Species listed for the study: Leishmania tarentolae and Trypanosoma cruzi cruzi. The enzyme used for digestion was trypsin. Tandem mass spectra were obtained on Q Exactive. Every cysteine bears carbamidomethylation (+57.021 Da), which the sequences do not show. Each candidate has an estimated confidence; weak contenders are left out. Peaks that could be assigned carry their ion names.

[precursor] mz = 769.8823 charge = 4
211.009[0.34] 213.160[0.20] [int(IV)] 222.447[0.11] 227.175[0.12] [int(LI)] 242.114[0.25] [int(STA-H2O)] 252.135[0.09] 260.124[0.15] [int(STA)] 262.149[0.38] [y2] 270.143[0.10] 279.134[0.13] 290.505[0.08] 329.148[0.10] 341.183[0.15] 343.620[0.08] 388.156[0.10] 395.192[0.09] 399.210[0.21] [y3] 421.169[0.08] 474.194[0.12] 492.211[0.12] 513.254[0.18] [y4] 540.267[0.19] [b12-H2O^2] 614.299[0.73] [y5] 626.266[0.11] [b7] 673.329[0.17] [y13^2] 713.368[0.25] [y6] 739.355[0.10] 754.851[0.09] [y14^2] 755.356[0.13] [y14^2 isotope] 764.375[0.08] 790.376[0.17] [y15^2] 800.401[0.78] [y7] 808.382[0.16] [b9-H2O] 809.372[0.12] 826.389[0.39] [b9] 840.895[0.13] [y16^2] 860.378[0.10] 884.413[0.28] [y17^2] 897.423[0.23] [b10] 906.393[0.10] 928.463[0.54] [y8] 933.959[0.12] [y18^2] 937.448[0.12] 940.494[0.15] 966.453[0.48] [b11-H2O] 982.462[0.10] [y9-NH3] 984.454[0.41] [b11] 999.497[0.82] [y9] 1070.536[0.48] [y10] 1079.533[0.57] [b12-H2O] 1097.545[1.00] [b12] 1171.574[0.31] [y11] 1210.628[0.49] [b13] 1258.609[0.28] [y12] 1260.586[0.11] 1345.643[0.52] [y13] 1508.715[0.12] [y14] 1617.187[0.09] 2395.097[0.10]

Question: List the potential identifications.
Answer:
- GTGAAMHSIASLIVSTAYSSTAAQSVTNHSR - 99%

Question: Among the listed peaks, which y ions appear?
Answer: y2, y3, y4, y5, y6, y7, y8, y9, y10, y11, y12, y13, y14, y15, y16, y17 and y18.

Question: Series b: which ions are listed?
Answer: b7, b9, b10, b11, b12 and b13.

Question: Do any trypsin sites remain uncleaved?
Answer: Missed sites: 0.

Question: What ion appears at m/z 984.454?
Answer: m/z 984.454 corresponds to b11, i.e. the first 11 residues (GTGAAMHSIAS), charge 1+.